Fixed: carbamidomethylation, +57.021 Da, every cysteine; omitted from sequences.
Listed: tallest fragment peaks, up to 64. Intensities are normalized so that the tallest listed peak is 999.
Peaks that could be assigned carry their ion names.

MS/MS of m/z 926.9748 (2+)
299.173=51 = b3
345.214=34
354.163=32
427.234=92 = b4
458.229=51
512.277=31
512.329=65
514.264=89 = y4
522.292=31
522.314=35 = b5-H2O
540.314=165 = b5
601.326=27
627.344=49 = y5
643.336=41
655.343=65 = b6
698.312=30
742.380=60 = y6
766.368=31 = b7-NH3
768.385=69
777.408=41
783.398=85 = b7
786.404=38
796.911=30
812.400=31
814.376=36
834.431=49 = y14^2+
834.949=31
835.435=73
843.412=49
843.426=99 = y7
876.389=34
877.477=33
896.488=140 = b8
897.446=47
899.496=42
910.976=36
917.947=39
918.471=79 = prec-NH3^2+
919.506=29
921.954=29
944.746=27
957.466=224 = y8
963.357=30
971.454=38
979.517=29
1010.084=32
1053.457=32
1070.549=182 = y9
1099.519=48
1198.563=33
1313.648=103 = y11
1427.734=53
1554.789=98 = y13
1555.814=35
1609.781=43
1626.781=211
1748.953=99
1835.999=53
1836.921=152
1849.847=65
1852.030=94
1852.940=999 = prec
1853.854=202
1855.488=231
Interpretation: ANLQIDQINTDLN[Ammonia-loss]LER, fair
Measured neutral mass: 1851.935 Da

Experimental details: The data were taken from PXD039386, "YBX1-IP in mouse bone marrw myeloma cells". Sample origin: Mus musculus. The sample: material: bone marrow myeloma cells; treatment: immunoprecipitation with anti-YBX1 antibody; extract: YBX1 immunoprecipitate, in-gel trypsin digest. Cleaved with trypsin. The spectra come from Q Exactive HF, and fragmentation was by CID.